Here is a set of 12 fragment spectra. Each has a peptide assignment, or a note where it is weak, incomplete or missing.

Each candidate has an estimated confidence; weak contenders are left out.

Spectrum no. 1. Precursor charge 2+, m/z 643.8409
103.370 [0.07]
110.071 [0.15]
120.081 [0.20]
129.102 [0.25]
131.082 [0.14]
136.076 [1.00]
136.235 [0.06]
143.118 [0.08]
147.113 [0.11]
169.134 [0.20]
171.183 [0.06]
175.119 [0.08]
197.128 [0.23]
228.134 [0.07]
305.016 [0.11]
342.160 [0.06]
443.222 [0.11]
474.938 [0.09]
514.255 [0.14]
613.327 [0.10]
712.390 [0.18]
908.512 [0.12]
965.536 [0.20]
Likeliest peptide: SAYGPVVVAQN[Ammonia-loss]AK
Conf.: low, 55%
Alternative assignments: SAYGPVVVAQ[Ammonia-loss]NAK (very low, 20%)
Observed mass: 1285.667 Da
Fragment annotation, assuming the first:
147.11  y1
443.22  y4
514.26  y5
613.33  y6
712.39  y7
908.51  y9
965.54  y10
129.10  y1-H2O
131.08  a2
169.13  PV-CO internal
197.13  PV internal
136.08  imm Y

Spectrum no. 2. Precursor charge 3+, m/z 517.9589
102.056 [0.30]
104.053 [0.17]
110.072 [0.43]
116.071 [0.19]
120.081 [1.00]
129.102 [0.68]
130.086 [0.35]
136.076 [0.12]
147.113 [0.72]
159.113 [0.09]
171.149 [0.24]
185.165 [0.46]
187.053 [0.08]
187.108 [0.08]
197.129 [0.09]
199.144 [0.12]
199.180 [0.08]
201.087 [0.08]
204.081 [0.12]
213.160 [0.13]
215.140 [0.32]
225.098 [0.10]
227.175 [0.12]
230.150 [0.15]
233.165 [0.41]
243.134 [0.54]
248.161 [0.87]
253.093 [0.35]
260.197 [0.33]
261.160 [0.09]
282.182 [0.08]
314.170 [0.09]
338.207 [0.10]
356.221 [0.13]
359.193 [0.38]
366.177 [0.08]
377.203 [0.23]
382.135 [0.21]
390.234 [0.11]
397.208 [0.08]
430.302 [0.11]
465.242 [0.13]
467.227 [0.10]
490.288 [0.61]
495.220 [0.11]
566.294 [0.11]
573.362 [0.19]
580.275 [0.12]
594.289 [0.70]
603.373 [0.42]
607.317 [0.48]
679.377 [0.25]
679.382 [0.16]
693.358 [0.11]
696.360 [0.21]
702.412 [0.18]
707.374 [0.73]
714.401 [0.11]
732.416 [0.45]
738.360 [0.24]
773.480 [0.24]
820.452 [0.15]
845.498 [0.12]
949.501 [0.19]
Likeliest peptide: not identified
Observed mass: 1550.855 Da

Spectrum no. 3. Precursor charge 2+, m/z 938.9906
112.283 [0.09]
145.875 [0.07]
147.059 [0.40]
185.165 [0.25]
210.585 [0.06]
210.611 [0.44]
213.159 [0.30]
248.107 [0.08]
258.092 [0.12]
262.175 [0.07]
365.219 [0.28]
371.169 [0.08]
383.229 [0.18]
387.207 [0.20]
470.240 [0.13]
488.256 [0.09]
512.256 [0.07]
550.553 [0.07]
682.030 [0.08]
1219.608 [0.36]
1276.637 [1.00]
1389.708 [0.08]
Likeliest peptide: IVC[+71.0371]TIGPASESIE[+14.0157]MLTK
Conf.: very low, 15%
Alternative assignments: IVC[+71.0371]TIGPASE[+14.0157]SIEMLTK (very low, 15%)
Observed mass: 1875.967 Da
Fragment annotation, assuming the first:
1219.61  y11
1276.64  y12
1389.71  y13
213.16  b2
387.21  b3
488.26  b4
470.24  b4-H2O
185.17  a2

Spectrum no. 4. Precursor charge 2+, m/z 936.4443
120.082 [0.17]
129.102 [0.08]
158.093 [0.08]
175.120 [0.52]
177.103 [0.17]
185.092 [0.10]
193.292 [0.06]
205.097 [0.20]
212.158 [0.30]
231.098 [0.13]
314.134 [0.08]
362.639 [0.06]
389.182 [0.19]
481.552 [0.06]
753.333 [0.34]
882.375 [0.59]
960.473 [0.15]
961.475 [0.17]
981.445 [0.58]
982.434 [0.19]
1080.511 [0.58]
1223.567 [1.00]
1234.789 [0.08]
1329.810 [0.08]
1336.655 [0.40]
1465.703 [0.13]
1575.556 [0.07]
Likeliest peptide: GFTTELE[Methyl]VVEGMQFDR
Conf.: high, 90%
Chemical formula: C82H126N20O28S | Theoretical neutral mass: 1870.8771 Da | Observed mass: 1870.874 Da | Residues whose order the peaks leave open: G1-F2, G11-D15
Fragment annotation:
175.12  y1
753.33  y6
882.38  y7
981.45  y8
1080.51  y9
1223.57  y10
1336.66  y11
1465.70  y12
205.10  b2
158.09  y1-NH3
389.18  b4-H2O
177.10  a2
231.10  TE internal
120.08  imm F

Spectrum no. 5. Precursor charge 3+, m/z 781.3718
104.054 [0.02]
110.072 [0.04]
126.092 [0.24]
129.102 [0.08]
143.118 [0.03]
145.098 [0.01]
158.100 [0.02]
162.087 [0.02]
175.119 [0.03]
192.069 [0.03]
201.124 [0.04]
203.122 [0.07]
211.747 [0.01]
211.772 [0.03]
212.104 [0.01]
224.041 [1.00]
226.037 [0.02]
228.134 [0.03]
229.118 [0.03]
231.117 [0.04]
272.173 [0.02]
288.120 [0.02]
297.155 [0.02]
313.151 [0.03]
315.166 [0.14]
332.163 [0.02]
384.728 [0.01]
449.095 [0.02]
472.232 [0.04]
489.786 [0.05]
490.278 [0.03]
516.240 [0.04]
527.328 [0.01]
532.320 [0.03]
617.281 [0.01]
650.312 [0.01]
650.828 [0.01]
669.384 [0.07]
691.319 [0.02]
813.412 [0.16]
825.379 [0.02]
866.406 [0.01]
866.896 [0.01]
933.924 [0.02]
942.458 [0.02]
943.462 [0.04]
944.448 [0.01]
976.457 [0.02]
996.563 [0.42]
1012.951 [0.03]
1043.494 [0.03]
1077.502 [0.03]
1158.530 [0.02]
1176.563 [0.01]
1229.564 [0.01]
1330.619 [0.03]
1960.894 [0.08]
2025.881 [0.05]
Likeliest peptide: KYKPN[+0.9840]MTC[+71.0371]QVTGEVSDDNLK
Conf.: low, 45%
Alternative assignments: KYKPNMTC[+71.0371]Q[+0.9840]VTGEVSDDNLK (very low, 10%); KYKPNMTC[+71.0371]QVTGEVSDDNLK at M+1 (very low, 5%)
Observed mass: 2341.094 Da
Fragment annotation, assuming the first:
691.32  y6
976.46  y9
1077.50  y10
1176.56  y11
129.10  y1-H2O
472.23  y4-NH3
104.05  imm M

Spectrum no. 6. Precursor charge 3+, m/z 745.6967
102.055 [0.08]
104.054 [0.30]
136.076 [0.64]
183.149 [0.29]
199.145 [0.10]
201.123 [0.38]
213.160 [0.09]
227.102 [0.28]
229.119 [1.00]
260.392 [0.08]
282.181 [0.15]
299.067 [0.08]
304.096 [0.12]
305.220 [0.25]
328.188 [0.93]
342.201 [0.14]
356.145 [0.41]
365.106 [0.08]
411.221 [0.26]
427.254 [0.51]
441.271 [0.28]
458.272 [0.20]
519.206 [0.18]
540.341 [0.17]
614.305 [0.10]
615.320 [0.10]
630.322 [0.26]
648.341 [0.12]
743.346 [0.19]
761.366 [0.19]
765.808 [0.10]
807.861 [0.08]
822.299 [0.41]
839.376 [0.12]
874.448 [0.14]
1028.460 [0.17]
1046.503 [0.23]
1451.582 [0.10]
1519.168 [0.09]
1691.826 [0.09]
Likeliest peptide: VEVVIPEEYMGDIMGDIT[Dehydrated]SR
Conf.: very low, 30%
Alternative assignments: VEVVIPEEYMGDIMGDITS[Dehydrated]R (very low, 5%)
Observed mass: 2234.068 Da
Fragment annotation, assuming the first:
458.27  y4
630.32  y6
761.37  y7
874.45  y8
1046.50  y10
229.12  b2
328.19  b3
427.25  b4
540.34  b5
743.35  y7-H2O
839.38  y15-H2O^2
201.12  a2
199.15  VV internal
213.16  VI internal
227.10  PE internal
304.10  MGD internal
356.15  PEE internal
441.27  EVVI internal
519.21  PEEY internal
102.06  imm E
104.05  imm M
136.08  imm Y

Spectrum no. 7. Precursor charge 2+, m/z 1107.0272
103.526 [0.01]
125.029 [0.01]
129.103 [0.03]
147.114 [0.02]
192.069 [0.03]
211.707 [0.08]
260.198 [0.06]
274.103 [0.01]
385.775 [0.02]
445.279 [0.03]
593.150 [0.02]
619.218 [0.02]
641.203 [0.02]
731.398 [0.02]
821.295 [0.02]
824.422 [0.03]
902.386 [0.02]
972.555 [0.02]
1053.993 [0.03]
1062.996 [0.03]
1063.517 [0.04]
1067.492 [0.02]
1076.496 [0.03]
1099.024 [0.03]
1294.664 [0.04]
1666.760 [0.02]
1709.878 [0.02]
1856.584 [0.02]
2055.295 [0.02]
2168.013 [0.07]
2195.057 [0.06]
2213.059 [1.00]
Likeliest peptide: SGETEDSTIADIAVATNAGQIK plus a sodium ion in place of a proton (+21.982 Da), site not determined
Conf.: low, 40%
Observed mass: 2212.040 Da
Fragment annotation:
147.11  y1
260.20  y2
445.28  y4
731.40  y7
972.56  y10
1709.88  y17
1063.52  y21^2
274.10  b3
641.20  b6
129.10  y1-H2O
2213.06  precursor

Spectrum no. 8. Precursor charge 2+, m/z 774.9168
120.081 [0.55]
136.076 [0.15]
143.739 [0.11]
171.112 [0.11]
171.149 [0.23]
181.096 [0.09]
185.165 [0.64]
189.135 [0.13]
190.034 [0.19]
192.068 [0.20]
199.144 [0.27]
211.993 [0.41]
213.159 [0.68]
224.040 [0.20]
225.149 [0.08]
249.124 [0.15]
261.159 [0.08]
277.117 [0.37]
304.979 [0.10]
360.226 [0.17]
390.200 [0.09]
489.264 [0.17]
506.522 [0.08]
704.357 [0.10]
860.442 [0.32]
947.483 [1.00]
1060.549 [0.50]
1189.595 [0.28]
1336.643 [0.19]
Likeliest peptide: VLFEISGVSEEVAR[Methyl]
Conf.: very low, 35%
Alternative assignments: VLFEISGVSE[Methyl]EVAR (very low, 25%); VLFEISGVSEE[Methyl]VAR (very low, 25%)
Observed mass: 1547.819 Da
Fragment annotation, assuming the first:
189.14  y1
704.36  y6
860.44  y8
947.48  y9
1060.55  y10
1189.60  y11
1336.64  y12
213.16  b2
360.23  b3
489.26  b4
185.17  a2
171.11  VA internal
249.12  FE-CO internal
261.16  LF internal
277.12  FE internal
390.20  LFE internal
120.08  imm F

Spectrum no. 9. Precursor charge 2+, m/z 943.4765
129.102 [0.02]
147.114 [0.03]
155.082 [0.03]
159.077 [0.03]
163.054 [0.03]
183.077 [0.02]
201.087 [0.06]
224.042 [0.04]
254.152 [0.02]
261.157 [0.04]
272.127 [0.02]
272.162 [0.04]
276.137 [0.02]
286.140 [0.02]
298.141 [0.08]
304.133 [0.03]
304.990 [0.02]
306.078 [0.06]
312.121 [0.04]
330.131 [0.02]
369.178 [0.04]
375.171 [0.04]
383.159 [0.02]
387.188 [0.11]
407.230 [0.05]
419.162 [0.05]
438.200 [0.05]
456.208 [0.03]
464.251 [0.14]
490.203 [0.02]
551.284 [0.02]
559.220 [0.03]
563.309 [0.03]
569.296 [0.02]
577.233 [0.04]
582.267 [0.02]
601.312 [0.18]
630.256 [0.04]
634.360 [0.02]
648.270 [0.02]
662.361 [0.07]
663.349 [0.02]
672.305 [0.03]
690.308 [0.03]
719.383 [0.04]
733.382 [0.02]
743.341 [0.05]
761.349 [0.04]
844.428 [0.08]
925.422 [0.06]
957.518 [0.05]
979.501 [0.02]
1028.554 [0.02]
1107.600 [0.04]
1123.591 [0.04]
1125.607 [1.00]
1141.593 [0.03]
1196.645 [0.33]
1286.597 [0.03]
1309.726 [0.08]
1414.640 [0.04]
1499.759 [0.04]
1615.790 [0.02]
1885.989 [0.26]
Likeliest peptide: unassigned
Observed mass: 1884.938 Da

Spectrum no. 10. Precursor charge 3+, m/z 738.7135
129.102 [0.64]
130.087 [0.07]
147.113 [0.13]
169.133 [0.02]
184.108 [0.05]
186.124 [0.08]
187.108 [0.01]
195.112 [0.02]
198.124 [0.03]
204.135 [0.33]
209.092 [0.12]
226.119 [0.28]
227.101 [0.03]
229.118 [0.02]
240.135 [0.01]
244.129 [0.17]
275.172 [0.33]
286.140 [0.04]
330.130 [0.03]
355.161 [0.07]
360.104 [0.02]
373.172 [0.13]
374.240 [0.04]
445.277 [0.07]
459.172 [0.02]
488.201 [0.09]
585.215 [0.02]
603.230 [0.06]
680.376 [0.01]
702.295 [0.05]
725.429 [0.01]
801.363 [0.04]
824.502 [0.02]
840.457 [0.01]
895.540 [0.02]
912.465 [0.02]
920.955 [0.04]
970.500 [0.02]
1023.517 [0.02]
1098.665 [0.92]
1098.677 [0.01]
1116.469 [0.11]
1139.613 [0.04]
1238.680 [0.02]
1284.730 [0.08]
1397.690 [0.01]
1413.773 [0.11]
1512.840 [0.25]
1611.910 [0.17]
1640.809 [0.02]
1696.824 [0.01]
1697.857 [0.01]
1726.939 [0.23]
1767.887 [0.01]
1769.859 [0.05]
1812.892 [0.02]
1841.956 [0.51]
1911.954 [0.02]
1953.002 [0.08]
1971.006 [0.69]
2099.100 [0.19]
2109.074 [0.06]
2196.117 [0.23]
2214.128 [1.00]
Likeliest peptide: DKEDDVVEADIRGVVEAVAGK
Conf.: high, 90%
Chemical formula: C93H156N26O36 | Theoretical neutral mass: 2213.1176 Da | Observed mass: 2213.119 Da | Residues whose order the peaks leave open: A9-D10, I11-V15
Fragment annotation:
147.11  y1
204.14  y2
275.17  y3
374.24  y4
445.28  y5
1098.67  y11
1284.73  y13
1413.77  y14
1512.84  y15
1611.91  y16
1726.94  y17
1841.96  y18
1971.01  y19
2099.10  y20
244.13  b2
373.17  b3
488.20  b4
603.23  b5
702.30  b6
801.36  b7
1116.47  b10
1640.81  b15
1769.86  b16
920.96  b17^2
129.10  y1-H2O
130.09  y1-NH3
186.12  y2-H2O
187.11  y2-NH3
1953.00  y19-H2O
226.12  b2-H2O
227.10  b2-NH3
355.16  b3-H2O
585.22  b5-H2O
2214.13  precursor
229.12  VE internal
330.13  DDV internal
360.10  EDD internal
459.17  EDDV internal

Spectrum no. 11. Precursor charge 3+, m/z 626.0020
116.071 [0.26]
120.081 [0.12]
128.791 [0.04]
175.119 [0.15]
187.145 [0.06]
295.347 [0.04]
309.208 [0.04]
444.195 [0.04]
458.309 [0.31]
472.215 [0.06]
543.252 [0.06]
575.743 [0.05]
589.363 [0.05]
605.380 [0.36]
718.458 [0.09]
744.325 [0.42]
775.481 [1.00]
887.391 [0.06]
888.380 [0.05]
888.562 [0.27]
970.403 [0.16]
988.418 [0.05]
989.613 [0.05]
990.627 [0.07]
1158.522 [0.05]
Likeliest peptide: DRAEASNE[Methyl]TIGLFGLLR
Conf.: high, 90%
Chemical formula: C81H134N24O27 | Theoretical neutral mass: 1874.9850 Da | Observed mass: 1874.984 Da | Residues whose order the peaks leave open: D1-E4, S6-N7, G14-L16
Fragment annotation:
175.12  y1
458.31  y4
605.38  y5
718.46  y6
775.48  y7
888.56  y8
989.61  y9
472.22  b4
543.25  b5
744.33  b7
887.39  b8
444.20  b8^2
988.42  b9
1158.52  b11
120.08  imm F

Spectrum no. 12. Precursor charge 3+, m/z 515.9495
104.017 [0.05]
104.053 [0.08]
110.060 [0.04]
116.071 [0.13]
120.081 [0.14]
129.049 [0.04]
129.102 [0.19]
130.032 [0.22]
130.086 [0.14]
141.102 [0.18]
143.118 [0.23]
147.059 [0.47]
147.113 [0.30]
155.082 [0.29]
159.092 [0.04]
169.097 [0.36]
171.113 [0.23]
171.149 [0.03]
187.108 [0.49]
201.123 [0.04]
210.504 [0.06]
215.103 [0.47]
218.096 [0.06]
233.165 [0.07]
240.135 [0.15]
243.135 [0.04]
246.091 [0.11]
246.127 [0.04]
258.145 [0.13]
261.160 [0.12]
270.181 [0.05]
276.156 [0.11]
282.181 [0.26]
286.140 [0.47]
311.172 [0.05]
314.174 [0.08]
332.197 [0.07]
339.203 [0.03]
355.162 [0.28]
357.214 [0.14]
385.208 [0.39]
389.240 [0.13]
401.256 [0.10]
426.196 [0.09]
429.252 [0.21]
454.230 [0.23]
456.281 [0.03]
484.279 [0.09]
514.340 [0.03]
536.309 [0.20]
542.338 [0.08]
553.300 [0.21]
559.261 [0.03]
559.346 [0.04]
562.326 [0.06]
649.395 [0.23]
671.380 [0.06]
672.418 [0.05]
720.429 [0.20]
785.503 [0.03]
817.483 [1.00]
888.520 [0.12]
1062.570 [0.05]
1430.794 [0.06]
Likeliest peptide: AE[+14.0157]AVVC[+71.0371]APALFLEK
Conf.: low, 40%
Observed mass: 1544.827 Da
Fragment annotation:
147.11  y1
276.16  y2
389.24  y3
536.31  y4
649.40  y5
720.43  y6
817.48  y7
888.52  y8
1062.57  y9
215.10  b2
286.14  b3
385.21  b4
484.28  b5
129.10  y1-H2O
130.09  y1-NH3
187.11  a2
258.15  a3
357.21  a4
456.28  a5
141.10  AP-CO internal
143.12  AV-CO internal
169.10  AP internal
171.11  AV internal
218.10  C[+71.0371]A-CO internal
233.17  LF-CO internal
240.14  APA internal
243.14  LE internal
246.09  C[+71.0371]A internal
261.16  LF internal
270.18  AVV internal
282.18  PAL internal
314.17  E[+14.0157]AV internal
332.20  ALF internal
429.25  PALF internal
542.34  PALFL internal
671.38  PALFLE internal
120.08  imm F

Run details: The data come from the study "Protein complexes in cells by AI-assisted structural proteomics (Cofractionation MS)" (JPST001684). This sample is of Bacillus subtilis subsp. subtilis str. 168 origin. Protein cleavage by trypsin. Acquired on Q Exactive.